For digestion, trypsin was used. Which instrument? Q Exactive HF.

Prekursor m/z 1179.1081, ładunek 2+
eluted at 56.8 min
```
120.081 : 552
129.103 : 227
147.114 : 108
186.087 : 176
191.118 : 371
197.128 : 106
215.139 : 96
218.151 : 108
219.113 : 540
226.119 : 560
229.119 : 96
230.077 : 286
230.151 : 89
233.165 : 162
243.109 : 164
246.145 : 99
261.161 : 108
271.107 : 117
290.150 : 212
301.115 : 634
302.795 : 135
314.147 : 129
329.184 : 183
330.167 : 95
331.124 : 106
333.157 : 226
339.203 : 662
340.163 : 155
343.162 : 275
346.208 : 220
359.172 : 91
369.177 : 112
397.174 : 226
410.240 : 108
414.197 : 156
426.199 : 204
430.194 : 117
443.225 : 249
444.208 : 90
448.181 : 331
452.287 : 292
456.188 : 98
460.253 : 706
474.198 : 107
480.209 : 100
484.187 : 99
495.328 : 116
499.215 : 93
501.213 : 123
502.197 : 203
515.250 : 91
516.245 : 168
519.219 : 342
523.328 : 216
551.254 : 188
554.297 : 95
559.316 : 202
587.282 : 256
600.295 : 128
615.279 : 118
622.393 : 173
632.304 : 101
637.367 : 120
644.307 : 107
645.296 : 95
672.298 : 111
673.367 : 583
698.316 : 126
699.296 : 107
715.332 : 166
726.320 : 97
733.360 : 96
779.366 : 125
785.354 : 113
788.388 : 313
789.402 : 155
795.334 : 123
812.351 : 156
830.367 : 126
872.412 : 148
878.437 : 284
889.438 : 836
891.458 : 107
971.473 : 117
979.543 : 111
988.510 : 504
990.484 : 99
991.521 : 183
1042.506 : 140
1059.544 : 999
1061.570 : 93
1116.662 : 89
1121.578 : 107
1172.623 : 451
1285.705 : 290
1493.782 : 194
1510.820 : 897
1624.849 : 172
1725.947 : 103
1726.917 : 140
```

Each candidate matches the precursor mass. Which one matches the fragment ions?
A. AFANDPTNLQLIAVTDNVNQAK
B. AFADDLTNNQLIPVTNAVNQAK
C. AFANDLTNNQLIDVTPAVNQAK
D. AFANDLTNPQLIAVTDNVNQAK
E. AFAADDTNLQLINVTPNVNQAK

Answer D: AFANDLTNPQLIAVTDNVNQAK. Matched b and y ions by option: 15 for A, 7 for B, 13 for C, 19 for D and 8 for E.

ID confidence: 99%
Ions assigned:
120.081	immonium F
129.103	y1-H2O
147.114	y1
186.087	int. AN
191.118	a2
197.128	int. LT-H2O
215.139	int. LT
218.151	y2
219.113	b2
226.119	int. PQ
229.119	int. DL
230.077	int. ND
243.109	int. NQ
290.150	b3
301.115	int. AND
314.147	int. NQA
329.184	y3-NH3
330.167	int. DLT
331.124	int. TDN
333.157	int. FAN
339.203	int. PQL
340.163	int. NPQ
343.162	int. NDL
346.208	y3
414.197	int. ANDL
430.194	int. VTDN
443.225	y4-NH3
444.208	int. NDLT
448.181	int. FAND
452.287	int. PQLI
460.253	y4
501.213	b5-H2O
502.197	b5-NH3
519.219	b5
523.328	int. PQLIA
559.316	y5
615.279	b6-NH3
622.393	int. PQLIAV
632.304	b6
673.367	y6
715.332	b7-H2O
733.360	b7
788.388	y7
830.367	b8-NH3
872.412	y8-NH3
889.438	y8
971.473	y9-NH3
988.510	y9
1042.506	y10-NH3
1059.544	y10
1172.623	y11
1285.705	y12
1493.782	y14-NH3
1510.820	y14
1624.849	y15